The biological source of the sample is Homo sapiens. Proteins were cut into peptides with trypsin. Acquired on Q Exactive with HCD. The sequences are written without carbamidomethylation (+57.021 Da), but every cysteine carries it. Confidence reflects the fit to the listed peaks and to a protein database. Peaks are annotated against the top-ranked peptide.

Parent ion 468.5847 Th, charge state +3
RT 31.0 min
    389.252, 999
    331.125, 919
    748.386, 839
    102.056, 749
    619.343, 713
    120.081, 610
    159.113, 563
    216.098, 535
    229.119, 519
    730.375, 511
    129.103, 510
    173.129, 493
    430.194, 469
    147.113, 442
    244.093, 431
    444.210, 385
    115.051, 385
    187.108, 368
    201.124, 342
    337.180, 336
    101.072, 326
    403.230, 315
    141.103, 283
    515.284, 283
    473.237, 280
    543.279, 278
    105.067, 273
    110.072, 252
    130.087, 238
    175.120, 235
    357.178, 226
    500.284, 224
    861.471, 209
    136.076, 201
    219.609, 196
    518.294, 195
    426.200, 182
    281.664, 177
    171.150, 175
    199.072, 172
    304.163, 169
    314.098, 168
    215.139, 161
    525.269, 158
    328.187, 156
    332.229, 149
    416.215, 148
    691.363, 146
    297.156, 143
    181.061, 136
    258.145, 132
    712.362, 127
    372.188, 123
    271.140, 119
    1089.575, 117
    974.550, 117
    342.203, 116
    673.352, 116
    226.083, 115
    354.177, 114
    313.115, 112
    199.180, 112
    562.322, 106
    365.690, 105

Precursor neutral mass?
The neutral mass is 1402.732 Da, from (m/z − 1.00728) × 3.

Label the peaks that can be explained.
101.072 -> imm. Q, 102.056 -> imm. E, 129.103 -> y1-H2O, 130.087 -> y1-NH3, 147.113 -> y1, 159.113 -> a2, 187.108 -> b2, 297.156 -> b3-H2O, 313.115 -> internal SQD-H2O, 331.125 -> internal SQD, 342.203 -> internal DLI, 357.178 -> internal QDL, 365.690 -> y5-H2O 2+, 389.252 -> y2, 430.194 -> b4, 444.210 -> internal SQDL, 473.237 -> internal TEK(gg), 500.284 -> y3-H2O, 515.284 -> a5, 518.294 -> y3, 525.269 -> b5-H2O, 543.279 -> b5, 619.343 -> y4, 730.375 -> y5-H2O, 748.386 -> y5, 861.471 -> y6, 974.550 -> y7, 1089.575 -> y8

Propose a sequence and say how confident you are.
{"VSQDLIETEK(gg)K": "99%"}